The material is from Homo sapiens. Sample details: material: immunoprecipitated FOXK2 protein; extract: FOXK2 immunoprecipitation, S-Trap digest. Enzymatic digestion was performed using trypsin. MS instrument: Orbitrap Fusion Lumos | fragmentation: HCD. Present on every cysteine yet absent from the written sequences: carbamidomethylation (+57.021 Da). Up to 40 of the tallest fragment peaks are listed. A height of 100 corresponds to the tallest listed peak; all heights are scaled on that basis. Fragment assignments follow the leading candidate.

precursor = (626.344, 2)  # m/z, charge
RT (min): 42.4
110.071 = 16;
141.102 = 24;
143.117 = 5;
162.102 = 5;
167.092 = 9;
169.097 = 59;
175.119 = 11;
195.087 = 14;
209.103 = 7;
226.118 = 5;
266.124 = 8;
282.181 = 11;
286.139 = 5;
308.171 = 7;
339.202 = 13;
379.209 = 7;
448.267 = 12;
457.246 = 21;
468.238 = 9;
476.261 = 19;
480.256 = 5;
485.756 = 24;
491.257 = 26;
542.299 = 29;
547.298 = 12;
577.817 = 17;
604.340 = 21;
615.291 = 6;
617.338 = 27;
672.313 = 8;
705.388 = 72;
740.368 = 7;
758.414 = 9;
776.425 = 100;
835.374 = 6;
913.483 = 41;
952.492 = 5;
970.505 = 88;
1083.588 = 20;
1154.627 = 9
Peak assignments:
ion	m/z
y1	175.119
y5	491.257
y6	604.340
y7	705.388
y8	776.425
y9	913.483
y9++	457.246
y10	970.505
y10++	485.756
y11	1083.588
y11++	542.299
y12	1154.627
y12++	577.817
b2	169.097
b3	282.181
b4	339.202
b5	476.261
b6	547.298
y8-H2O	758.414
y10-H2O	952.492
a2	141.102
a5	448.267
precursor-H2O++	617.338
GH-CO internal	167.092
GH internal	195.087
HA internal	209.103
GHA internal	266.124
IGH internal	308.171
AIGH internal	379.209
imm H	110.071
Top candidate: PAIGHATLGTASR (confidence 99%)
Chemical formula: C53H90N18O17 | Calculated monoisotopic mass: 1250.6731 Da | Intensity explained: 92% | Cleavages seen: 9 of 12 | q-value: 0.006 | Protein's organism: Homo sapiens | Precursor neutral mass: 1250.673 Da | Order not fixed by the main ion series: G9-S12